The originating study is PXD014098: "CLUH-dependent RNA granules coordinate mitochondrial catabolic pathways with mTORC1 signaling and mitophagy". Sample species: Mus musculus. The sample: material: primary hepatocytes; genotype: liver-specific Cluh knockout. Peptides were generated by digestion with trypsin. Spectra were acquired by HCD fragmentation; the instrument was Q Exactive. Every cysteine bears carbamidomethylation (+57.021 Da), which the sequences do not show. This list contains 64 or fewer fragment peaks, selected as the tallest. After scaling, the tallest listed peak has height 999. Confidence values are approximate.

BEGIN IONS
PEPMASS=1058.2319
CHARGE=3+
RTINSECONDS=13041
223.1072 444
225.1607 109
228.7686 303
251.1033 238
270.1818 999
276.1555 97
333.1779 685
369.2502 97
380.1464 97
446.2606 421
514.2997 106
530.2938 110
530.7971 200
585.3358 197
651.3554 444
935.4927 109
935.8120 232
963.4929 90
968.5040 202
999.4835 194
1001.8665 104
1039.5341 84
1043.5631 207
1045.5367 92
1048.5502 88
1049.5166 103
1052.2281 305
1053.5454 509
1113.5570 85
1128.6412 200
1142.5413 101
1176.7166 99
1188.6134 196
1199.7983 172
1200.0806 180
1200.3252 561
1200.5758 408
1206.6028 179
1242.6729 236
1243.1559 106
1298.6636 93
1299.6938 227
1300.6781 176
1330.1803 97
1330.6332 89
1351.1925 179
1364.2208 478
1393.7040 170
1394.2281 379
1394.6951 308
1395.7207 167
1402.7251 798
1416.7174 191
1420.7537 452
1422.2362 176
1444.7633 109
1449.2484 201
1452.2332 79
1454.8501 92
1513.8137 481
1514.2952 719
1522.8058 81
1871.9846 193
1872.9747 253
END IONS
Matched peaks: {"b3": 270.1818, "y2": 276.1555, "y3": 333.1779, "b4": 369.2502, "y4": 446.2606, "y9^2": 530.2938, "y11^2": 651.3554, "y25^3": 968.5040, "b19-H2O^2": 1048.5502, "parent-H2O^3": 1052.2281, "b11": 1176.7166, "y10": 1188.6134, "b22^2": 1242.6729, "b23^2": 1299.6938, "b24^2": 1364.2208, "y24-H2O^2": 1393.7040, "y24-NH3^2": 1394.2281, "y24^2": 1402.7251, "y12": 1416.7174, "b25^2": 1420.7537, "b26^2": 1449.2484, "y25^2": 1452.2332, "b27^2": 1513.8137, "b17": 1871.9846, "b17+i": 1872.9747}
Potential peptides:
  GLVVPVIRNVETMNYADIERTINELGEK [strong, 90%]
Mods: none
Elemental formula: C138H230N38O45S
Calculated monoisotopic mass: 3171.6598 Da
Mass error: +4.4 ppm
Share of listed intensity explained: 51%
Bonds covered: 13 of 27
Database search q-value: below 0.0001
Protein: Dihydrolipoyllysine-residue succinyltransferase component of 2-oxoglutarate dehydrogenase complex, mitochondrial (Dlst, Q9D2G2)
Measured neutral mass: 3171.674 Da
Order taken from the database: G1-V3, P5-E11, T12-A16, R20-I22